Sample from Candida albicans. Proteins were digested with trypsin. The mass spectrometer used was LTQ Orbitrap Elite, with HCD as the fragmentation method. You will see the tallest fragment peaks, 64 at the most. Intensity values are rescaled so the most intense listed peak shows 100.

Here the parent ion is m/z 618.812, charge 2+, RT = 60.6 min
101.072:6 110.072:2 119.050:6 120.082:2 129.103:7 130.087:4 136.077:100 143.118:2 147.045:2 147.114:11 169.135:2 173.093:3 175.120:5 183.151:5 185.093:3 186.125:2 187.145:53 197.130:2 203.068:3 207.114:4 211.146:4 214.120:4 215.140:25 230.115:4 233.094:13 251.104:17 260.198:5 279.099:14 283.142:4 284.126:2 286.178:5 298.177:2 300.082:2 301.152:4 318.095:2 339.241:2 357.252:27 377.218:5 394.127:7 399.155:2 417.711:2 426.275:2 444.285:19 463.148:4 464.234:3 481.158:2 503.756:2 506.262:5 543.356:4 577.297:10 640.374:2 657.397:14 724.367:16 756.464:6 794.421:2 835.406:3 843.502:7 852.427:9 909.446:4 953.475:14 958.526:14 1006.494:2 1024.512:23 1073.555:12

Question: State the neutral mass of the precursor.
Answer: Take the m/z, subtract 1.00728, multiply what remains by 2, and you get 1235.609 Da.

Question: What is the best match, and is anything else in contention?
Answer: YDDSVNVSPLK
Posterior probability: 99%

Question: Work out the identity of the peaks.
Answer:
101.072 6 unassigned
110.072 2 unassigned
119.050 6 unassigned
120.082 2 unassigned
129.103 7 y1-H2O
130.087 4 y1-NH3
136.077 100 immonium Y
143.118 2 unassigned
147.045 2 unassigned
147.114 11 y1
169.135 2 unassigned
173.093 3 unassigned
175.120 5 unassigned
183.151 5 PL-CO internal
185.093 3 SP internal
186.125 2 VN-CO internal
187.145 53 unassigned
197.130 2 unassigned
203.068 3 DS internal
207.114 4 unassigned
211.146 4 PL internal
214.120 4 VN internal
215.140 25 unassigned
230.115 4 unassigned
233.094 13 unassigned
251.104 17 a2
260.198 5 y2
279.099 14 b2
283.142 4 SVN-H2O internal
284.126 2 unassigned
286.178 5 unassigned
298.177 2 SPL internal
300.082 2 DDS-H2O internal
301.152 4 SVN internal
318.095 2 DDS internal
339.241 2 y3-H2O
357.252 27 y3
377.218 5 unassigned
394.127 7 b3
399.155 2 unassigned
417.711 2 unassigned
426.275 2 y4-H2O
444.285 19 y4
463.148 4 b4-H2O
464.234 3 unassigned
481.158 2 b4
503.756 2 unassigned
506.262 5 unassigned
543.356 4 y5
577.297 10 unassigned
640.374 2 y6-NH3
657.397 14 y6
724.367 16 unassigned
756.464 6 y7
794.421 2 unassigned
835.406 3 unassigned
843.502 7 y8
852.427 9 unassigned
909.446 4 unassigned
953.475 14 unassigned
958.526 14 y9
1006.494 2 unassigned
1024.512 23 unassigned
1073.555 12 y10

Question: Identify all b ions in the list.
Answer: b2, b3 and b4.

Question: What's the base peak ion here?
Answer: You are looking at immonium Y at m/z 136.077, which corresponds to the immonium ion of tyrosine.

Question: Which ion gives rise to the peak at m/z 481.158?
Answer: m/z 481.158 is due to b4, that is, the first 4 residues (YDDS), charge 1+.